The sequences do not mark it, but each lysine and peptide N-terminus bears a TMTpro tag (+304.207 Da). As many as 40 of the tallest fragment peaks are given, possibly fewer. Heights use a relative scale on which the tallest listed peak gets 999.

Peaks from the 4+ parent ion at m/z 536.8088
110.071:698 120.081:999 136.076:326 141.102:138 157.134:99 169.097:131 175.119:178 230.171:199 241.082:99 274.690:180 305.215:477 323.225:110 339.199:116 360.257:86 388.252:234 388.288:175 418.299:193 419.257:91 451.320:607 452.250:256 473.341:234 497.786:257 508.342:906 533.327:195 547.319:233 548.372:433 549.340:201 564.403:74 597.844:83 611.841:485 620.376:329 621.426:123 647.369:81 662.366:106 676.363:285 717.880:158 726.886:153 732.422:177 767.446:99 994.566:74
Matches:
1) RTDIFGVEETAIGK (prob. 0.99)
Modifications: only the fixed ones | Chemical formula: C83[13C]14H160N20[15N]4O29 | Theoretical neutral mass: 2143.2134 Da | Error: -3.4 ppm | Explained intensity: 51% | Backbone bonds with an ion: 9 of 13 | From protein: Splicing factor 3A subunit 1 (SF3A1, Q15459) | Location: 473-486 | Protein's organism: Homo sapiens | Neutral mass: 2143.206 Da
Interpreted peaks: 451.320 = y1+, 508.342 = y2+, 621.426 = y3+, 339.199 = b3++, 994.566 = b6+, 497.786 = b6++, 547.319 = b7++, 611.841 = b8++, 676.363 = b9++, 726.886 = b10++, 388.252 = y5-H2O++, 717.880 = b10-H2O++, 120.081 = imm(F), 305.215 = cleaved tag

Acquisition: The specimen is from Homo sapiens. Conditions of this sample: strain: LNCaP; material: nuclear lysate. For digestion, trypsin was used. MS/MS on Orbitrap Exploris 480, fragmentation by HCD.